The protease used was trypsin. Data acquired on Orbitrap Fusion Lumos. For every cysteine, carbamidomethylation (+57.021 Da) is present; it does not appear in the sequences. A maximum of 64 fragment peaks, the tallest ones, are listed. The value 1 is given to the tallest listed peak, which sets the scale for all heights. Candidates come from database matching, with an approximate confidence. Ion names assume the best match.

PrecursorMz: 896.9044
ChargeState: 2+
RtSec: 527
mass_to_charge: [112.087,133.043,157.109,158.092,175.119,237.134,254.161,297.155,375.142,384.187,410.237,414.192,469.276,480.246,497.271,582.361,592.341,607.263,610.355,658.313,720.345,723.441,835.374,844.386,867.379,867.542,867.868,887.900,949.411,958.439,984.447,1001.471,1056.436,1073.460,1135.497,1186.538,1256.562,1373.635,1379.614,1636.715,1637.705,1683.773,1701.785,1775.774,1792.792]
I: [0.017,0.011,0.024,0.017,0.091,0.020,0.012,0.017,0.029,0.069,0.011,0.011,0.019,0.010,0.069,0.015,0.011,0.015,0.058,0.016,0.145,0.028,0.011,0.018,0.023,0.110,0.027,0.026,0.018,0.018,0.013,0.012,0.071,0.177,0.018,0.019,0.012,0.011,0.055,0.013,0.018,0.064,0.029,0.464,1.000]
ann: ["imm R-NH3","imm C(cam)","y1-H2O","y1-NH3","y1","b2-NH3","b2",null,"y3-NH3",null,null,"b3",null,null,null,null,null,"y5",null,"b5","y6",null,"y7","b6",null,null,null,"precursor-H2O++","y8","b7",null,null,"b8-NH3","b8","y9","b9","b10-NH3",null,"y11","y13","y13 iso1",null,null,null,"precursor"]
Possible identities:
1) RPCPFWNDISQCGR - 0.99
Matched intensity: 64%
Backbone bonds with an ion: 9 of 13
Neutral mass: 1791.794 Da
Order not shown by the fragments: P4-F5, S10-G13